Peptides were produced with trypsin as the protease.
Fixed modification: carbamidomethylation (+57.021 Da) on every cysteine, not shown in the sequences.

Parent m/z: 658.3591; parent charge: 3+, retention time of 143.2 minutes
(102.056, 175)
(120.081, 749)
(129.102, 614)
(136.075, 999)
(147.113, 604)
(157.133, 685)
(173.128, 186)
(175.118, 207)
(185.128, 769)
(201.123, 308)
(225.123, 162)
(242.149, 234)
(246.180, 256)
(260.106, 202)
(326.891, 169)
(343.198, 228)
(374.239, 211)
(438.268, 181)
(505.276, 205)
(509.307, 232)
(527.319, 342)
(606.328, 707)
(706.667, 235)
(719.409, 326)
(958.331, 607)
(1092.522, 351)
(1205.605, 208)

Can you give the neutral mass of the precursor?
From (m/z − 1.00728) × 3 we get 1972.055 Da.

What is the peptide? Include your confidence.
1) IAIGTAIQLDEELTMQVK: 0.99

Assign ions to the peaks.
185.128 = b2; 606.328 = y5; 157.133 = a2; 129.102 = y1-H2O; 147.113 = y1; 1092.522 = y9; 527.319 = b6; 719.409 = y6; 246.180 = y2; 242.149 = IQ internal; 509.307 = b6-H2O; 343.198 = AIGT internal; 374.239 = y3; 1205.605 = y10; 505.276 = y4; 260.106 = MQ internal; 438.268 = b5-H2O; 102.056 = imm E